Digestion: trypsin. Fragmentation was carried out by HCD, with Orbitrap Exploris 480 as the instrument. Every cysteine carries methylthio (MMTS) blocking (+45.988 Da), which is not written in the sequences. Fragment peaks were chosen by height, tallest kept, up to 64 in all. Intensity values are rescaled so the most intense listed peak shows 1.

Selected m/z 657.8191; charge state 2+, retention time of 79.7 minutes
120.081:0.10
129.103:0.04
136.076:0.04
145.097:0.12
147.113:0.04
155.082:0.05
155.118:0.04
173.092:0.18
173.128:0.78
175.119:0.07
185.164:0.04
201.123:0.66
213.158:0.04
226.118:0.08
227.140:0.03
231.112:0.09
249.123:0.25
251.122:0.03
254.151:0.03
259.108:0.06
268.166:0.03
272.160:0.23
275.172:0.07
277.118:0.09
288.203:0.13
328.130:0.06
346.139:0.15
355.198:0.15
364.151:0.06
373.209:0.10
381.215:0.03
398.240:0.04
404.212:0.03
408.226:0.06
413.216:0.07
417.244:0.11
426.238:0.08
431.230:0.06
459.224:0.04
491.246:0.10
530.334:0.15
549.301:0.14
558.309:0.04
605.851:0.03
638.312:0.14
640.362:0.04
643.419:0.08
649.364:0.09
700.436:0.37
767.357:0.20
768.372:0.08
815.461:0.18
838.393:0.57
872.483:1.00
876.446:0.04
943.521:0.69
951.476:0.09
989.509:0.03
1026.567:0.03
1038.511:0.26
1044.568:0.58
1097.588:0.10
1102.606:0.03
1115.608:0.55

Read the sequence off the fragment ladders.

Precursor m/z 657.8191 at 2+ works out to 1313.624 Da neutral mass.

y series read C-terminus first; origin at water plus a proton (19.018):
y1 147.113: +128.095 = K
y 275.172: +128.059 = a gap that could be Q, or A + G
y 404.212: +129.040 = E
y 491.246: +87.034 = S
y 638.312: +147.066 = F
y 767.357: +129.045 = E
y 838.393: +71.036 = A
y 951.476: +113.083 = L/I
y 1038.511: +87.035 = S
Taking the last y ion from MH+ leaves 276.12 = a gap that could be E + F

Reading the b ions from the N-terminus, with a proton (1.007) as the start:
b2 277.118: +276.111 = a gap that could be E + F
b3 364.151: +87.033 = S

Putting the steps together: [276.111 Da]SLAEFSE[128.059 Da]K. This is not a full sequence. Leu and Ile weigh the same, so both are written L.

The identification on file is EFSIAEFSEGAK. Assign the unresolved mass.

The gap of 276.111 is EF, calculated 276.111.
The gap of 128.059 is GA, calculated 128.059.
Whole peptide: calculated 1313.614 Da, measured 1313.624.

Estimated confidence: near certain, 99%
Fragment assignments:
- y1+, 147.113
- y3+, 275.172
- y4+, 404.212
- y5+, 491.246
- y6+, 638.312
- y7+, 767.357
- y8+, 838.393
- y9+, 951.476
- y10+, 1038.511
- b2+, 277.118
- b3+, 364.151
- y1-H2O+, 129.103
- y2-NH3+, 201.123
- b2-H2O+, 259.108
- b3-H2O+, 346.139
- b4-H2O+, 459.224
- a2+, 249.123
- internal SIA-H2O, 254.151
- internal SIA, 272.160
- F immonium, 120.081